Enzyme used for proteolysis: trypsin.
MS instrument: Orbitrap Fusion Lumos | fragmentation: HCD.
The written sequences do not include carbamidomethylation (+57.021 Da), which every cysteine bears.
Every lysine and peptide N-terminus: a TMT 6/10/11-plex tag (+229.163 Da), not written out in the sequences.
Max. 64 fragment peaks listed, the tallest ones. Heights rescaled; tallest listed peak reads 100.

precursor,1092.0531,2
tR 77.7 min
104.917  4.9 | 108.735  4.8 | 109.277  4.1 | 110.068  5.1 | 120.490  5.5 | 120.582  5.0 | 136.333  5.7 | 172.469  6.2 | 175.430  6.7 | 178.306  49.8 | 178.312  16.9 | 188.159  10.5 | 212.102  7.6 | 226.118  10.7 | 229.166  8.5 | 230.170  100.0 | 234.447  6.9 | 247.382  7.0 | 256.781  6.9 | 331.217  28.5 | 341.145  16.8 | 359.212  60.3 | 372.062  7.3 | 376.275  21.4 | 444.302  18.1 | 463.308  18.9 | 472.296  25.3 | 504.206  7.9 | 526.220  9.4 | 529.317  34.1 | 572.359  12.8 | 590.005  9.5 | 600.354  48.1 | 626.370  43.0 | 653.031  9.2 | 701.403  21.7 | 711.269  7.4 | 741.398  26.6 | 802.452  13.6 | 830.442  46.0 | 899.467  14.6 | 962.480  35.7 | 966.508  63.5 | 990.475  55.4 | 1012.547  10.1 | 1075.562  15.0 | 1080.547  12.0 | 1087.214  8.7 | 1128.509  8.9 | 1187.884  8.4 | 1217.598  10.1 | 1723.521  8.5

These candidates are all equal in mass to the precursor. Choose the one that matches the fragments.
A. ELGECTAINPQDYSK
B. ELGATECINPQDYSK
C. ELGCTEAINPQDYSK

B: ELGATECINPQDYSK. Matched b and y ion counts: 11 for A, 14 for B and 11 for C.

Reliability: confident, 99%
Assignments: 376.275 is y1 | 463.308 is y2 | 626.370 is y3 | 741.398 is y4 | 966.508 is y6 | 1080.547 is y7 | 359.212 is b1 | 472.296 is b2 | 529.317 is b3 | 600.354 is b4 | 701.403 is b5 | 830.442 is b6 | 990.475 is b7 | 1217.598 is b9 | 331.217 is a1 | 444.302 is a2 | 572.359 is a4 | 802.452 is a6 | 962.480 is a7 | 212.102 is internal NP | 226.118 is internal PQ | 341.145 is internal PQD | 504.206 is internal PQDY | 230.170 is whole tag